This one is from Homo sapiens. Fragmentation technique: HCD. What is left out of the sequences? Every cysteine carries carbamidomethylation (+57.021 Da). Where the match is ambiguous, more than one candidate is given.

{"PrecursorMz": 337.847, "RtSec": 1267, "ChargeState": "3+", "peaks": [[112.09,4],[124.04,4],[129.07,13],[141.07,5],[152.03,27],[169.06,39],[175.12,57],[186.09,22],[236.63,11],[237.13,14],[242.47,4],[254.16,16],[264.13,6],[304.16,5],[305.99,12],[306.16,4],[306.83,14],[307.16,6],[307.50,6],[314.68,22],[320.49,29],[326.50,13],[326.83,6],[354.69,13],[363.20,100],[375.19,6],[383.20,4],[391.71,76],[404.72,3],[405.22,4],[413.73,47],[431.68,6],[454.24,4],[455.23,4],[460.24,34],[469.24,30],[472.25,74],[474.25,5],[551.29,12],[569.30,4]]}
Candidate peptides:
1. GQTPRPAER (firm, 99%)
Mods: none
Elemental formula: C41H70N16O14
Monoisotopic mass: 1010.5257 Da
Cleavages seen: 7 of 8
Protein match: Neudesin (NENF, Q9UMX5)
Position in protein: 32-40
Taxon: Homo sapiens
Precursor neutral mass: 1010.519 Da
Order not shown by the fragments: G1-Q2
Peak annotations: 112.09 = Imm-R-NH3; 169.06 = b2-NH3; 175.12 = y1; 186.09 = b2; 236.63 = y4++; 242.47 = y6+++; 254.16 = internal PR; 304.16 = y2; 306.16 = y5-NH3++; 314.68 = y5++; 354.69 = b7++; 363.20 = y6++; 375.19 = y3; 404.72 = y7-H2O++; 413.73 = y7++; 454.24 = y4-H2O; 455.23 = y4-NH3; 469.24 = y8-NH3++; 472.25 = y4; 551.29 = internal PRPAE